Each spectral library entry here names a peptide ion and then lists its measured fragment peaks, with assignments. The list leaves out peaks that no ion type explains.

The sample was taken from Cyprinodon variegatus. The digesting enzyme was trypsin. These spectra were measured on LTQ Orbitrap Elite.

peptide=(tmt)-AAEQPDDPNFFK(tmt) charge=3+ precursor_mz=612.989
"101.071","15" (Q immonium)
"102.055","12" (E immonium)
"120.081","66" (F immonium)
"230.170","99" (tag ion)
"273.213","12" (a1+)
"301.207","35" (b1+)
"328.114","27" (internal-PDD)
"372.245","43" (b2+)
"376.275","100" (y1+)
"473.290","25" (a3+)
"501.287","79" (b3+)
"523.344","62" (y2+)
"601.349","30" (a4+)
"629.346","55" (b4+)
"670.412","33" (y3+)
"784.452","29" (y4+)
"841.421","17" (b6+)
"864.474","10" (y5-NH3+)
"881.505","12" (y5+)
"956.450","17" (b7+)
Estimated confidence: 99%

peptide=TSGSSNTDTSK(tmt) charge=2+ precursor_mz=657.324
"117.066","6" (internal-SG-CO)
"145.061","21" (internal-SG)
"157.061","10" (internal-SS-H2O)
"161.092","33" (a2+)
"171.077","31" (b2-H2O+)
"175.072","5" (internal-SS)
"184.072","5" (internal-SN-H2O)
"188.103","4" (internal-NT-CO)
"189.087","25" (b2+)
"199.072","5" (internal-TD-H2O)
"202.083","13" (internal-SN)
"216.098","7" (internal-NT)
"217.082","4" (internal-TD)
"228.098","39" (b3-H2O+)
"230.170","42" (tag ion)
"246.109","11" (b3+)
"285.120","4" (internal-SNT-H2O)
"303.131","4" (internal-SNT)
"315.131","5" (b4-H2O+)
"333.141","5" (b4+)
"376.276","45" (y1+)
"402.163","5" (b5-H2O+)
"463.308","73" (y2+)
"546.345","5" (y3-H2O+)
"564.356","100" (y3+)
"661.370","6" (y4-H2O+)
"679.383","76" (y4+)
"762.420","7" (y5-H2O+)
"780.430","62" (y5+)
"877.446","6" (y6-NH3+)
"894.474","16" (y6+)
"963.498","4" (y7-H2O+)
"964.479","6" (y7-NH3+)
"981.505","13" (y7+)
Estimated confidence: 99%

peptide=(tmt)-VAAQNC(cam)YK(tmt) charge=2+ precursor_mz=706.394
"230.170","100" (tag ion)
"301.244","22" (a1+)
"329.239","32" (b1+)
"376.275","14" (y1+)
"400.276","23" (b2+)
"443.318","3" (a3+)
"471.313","23" (b3+)
"539.338","12" (y2+)
"571.380","5" (a4+)
"599.369","7" (b4+)
"685.415","5" (a5+)
"699.369","15" (y3+)
"713.415","7" (b5+)
"813.411","17" (y4+)
"924.443","4" (y5-NH3+)
"1012.506","6" (y6+)
"1083.537","7" (y7+)
Estimated confidence: 99%